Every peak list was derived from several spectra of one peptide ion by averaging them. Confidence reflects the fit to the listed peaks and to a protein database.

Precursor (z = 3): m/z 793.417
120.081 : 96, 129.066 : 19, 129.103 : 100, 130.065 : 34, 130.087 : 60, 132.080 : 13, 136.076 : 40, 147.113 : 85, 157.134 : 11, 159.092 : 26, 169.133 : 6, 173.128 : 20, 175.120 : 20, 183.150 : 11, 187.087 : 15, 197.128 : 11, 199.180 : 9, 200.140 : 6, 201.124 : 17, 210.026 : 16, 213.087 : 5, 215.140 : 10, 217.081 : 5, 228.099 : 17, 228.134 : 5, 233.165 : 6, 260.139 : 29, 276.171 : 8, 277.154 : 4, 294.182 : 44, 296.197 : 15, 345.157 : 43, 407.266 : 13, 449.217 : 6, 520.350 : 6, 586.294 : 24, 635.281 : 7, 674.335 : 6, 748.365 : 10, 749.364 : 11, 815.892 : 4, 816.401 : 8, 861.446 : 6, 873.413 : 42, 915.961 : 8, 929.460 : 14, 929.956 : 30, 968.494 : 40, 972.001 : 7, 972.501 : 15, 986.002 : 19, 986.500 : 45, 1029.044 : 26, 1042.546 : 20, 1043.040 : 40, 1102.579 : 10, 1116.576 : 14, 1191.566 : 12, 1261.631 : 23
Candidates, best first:
#1 RYEGEIIQSDRPGEN(deam)ILLFK [confident]
Chemical formula: C106H168N28O34
Theoretical neutral mass: 2377.2278 Da
Bond coverage: 12 of 19
Protein: Lactaldehyde dehydrogenase (aldA, P25553)
Location: 121-140
Protein's organism: Escherichia coli
Residues the ladder does not order: R1-E3, G4-E5, Q8-D10, P12-E14
Annotated peaks: imm(F) (120.081); y1-H2O (129.103); y1-NH3 (130.087); imm(Y) (136.076); y1 (147.113); y2-H2O (276.171); y2-NH3 (277.154); y2 (294.182); y3 (407.266); b3 (449.217); y4 (520.350); b5 (635.281); b11++ (674.335); b6 (748.365); b14++ (815.892); b14++ isotope (816.401); b7 (861.446); b15++ (873.413); b16++ (929.956); b17++ (986.500); b18++ (1043.040); y19-H2O++ (1102.579); b19++ (1116.576); b10 (1191.566)

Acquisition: The analysed material came from Escherichia coli. Acquired with HCD fragmentation.